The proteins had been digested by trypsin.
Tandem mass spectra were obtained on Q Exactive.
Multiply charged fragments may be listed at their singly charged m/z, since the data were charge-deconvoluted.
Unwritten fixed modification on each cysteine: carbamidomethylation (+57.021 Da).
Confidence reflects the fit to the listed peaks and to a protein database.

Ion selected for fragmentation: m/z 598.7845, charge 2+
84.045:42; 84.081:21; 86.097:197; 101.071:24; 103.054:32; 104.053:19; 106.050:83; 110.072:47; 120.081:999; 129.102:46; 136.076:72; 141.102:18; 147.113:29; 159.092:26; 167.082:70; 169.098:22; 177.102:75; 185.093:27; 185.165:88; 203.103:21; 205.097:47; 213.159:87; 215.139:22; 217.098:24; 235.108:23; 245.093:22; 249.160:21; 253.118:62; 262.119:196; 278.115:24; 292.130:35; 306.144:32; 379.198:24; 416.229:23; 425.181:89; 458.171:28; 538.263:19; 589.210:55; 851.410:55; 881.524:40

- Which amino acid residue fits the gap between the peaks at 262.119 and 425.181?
  The spacing of 163.062 matches tyrosine (Y), whose residue mass is 163.063.

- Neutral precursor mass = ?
  Result 1195.554 Da; calc: (m/z − 1.00728) × 2.

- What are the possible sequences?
  FNYIFTTGFS (99%)

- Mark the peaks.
  86.10,imm L/I
106.05,y1
120.08,imm F
136.08,imm Y
177.10,internal GF-CO
185.09,internal TT-H2O
203.10,internal TT
205.10,internal GF
235.11,y2-H2O
245.09,b2-NH3
253.12,y2
262.12,b2
278.12,internal NY
292.13,y3-H2O
306.14,internal TGF
425.18,b3
538.26,b4

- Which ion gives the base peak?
  That's imm F at m/z 120.081, in other words the immonium ion of phenylalanine.

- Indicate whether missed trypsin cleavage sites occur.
  No missed cleavages.